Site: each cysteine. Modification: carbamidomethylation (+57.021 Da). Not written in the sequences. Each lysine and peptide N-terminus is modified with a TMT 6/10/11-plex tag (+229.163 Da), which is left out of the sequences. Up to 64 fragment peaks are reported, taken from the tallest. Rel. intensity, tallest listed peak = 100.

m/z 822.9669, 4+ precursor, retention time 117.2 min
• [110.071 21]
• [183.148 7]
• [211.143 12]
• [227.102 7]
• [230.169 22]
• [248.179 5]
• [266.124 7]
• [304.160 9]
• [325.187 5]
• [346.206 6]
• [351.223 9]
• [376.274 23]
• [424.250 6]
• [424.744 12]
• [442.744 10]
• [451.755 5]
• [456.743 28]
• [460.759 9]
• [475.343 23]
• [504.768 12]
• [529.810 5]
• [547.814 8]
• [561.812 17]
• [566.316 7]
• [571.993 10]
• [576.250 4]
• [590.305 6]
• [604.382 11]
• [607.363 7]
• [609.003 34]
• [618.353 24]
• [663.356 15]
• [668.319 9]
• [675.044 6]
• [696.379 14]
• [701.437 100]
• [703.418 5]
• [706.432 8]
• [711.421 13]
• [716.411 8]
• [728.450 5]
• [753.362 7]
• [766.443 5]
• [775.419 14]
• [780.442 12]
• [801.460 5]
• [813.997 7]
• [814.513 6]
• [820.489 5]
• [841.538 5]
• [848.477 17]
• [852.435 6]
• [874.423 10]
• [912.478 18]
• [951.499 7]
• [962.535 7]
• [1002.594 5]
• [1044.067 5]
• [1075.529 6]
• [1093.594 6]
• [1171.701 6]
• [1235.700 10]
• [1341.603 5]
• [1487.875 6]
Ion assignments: 110.071: imm H, 183.148: int PL-CO, 211.143: int PL, 227.102: int PE, 230.169: cleaved tag, 266.124: int QH, 325.187: int PVQ, 351.223: y4^2+, 376.274: y1, 456.743: b6^2+, 475.343: y2, 561.812: b8^2+, 566.316: b13^3+, 590.305: int PVQHQ, 604.382: y3, 609.003: b14^3+, 618.353: b9^2+, 663.356: b15^3+, 696.379: b16^3+, 701.437: y4, 711.421: b5-CH4SO, 716.411: b11^2+, 753.362: int PVQHQY, 775.419: b5, 780.442: b12^2+, 848.477: b6-CH4SO, 912.478: b6, 1002.594: y7, 1044.067: b16^2+, 1093.594: b17^2+, 1171.701: b9-CH4SO, 1235.700: b9
Top candidate: M(ox)VGLEHPLIPVQHQYVVTSTIPEVK
How sure: 0.99
Runners-up: n/a
Mods: oxidation on M1; Formula: C145[13C]8H248N34[15N]2O41S; Calculated monoisotopic mass: 3287.8358 Da; Precursor mass error: +0.8 ppm; Taxon: Felis catus; Measured neutral mass: 3287.838 Da

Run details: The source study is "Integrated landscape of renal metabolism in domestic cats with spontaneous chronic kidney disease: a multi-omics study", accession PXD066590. Organism(s): Felis catus. Sample details: material: kidney cortex. enzyme=trypsin. Measurements were performed with Orbitrap Fusion Lumos as the instrument.